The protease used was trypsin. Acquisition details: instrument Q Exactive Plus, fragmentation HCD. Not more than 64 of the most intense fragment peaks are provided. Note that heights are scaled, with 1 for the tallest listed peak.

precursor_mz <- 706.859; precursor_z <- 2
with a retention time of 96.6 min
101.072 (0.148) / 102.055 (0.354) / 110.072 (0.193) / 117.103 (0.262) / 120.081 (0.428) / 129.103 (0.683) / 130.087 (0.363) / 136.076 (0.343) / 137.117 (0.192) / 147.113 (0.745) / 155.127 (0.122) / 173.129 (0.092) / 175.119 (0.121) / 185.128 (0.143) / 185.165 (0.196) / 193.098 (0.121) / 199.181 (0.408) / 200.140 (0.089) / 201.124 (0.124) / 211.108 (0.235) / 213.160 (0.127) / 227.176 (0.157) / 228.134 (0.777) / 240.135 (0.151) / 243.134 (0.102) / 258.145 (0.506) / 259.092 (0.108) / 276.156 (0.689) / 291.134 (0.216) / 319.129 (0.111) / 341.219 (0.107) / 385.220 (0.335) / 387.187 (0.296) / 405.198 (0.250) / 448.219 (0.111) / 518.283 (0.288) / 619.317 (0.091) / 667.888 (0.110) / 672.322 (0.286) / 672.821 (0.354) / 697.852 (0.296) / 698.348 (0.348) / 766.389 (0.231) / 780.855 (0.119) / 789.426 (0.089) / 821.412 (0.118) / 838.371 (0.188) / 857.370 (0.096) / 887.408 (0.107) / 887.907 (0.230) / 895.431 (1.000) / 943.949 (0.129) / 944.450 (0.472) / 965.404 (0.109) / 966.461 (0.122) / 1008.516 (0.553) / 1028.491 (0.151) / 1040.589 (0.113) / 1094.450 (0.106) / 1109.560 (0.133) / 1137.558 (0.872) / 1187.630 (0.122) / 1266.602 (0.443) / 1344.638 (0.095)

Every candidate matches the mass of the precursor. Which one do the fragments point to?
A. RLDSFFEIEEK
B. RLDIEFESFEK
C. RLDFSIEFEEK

The answer is A. b and y ions matched to peaks: 13 for A, 6 for B and 9 for C.

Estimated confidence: near certain
Peak labels: 102.055 imm E | 120.081 imm F | 129.103 y(1)-H2O | 130.087 y(1)-NH3 | 147.113 y(1) | 243.134 EI internal | 258.145 y(2)-H2O | 259.092 EE internal | 276.156 y(2) | 385.220 b(3) | 387.187 y(3)-H2O | 405.198 y(3) | 448.219 b(7)++ | 518.283 y(4) | 619.317 b(5) | 697.852 precursor-H2O++ | 698.348 precursor-NH3++ | 766.389 b(6) | 895.431 b(7) | 1008.516 b(8) | 1028.491 y(8) | 1109.560 a(9) | 1137.558 b(9) | 1266.602 b(10)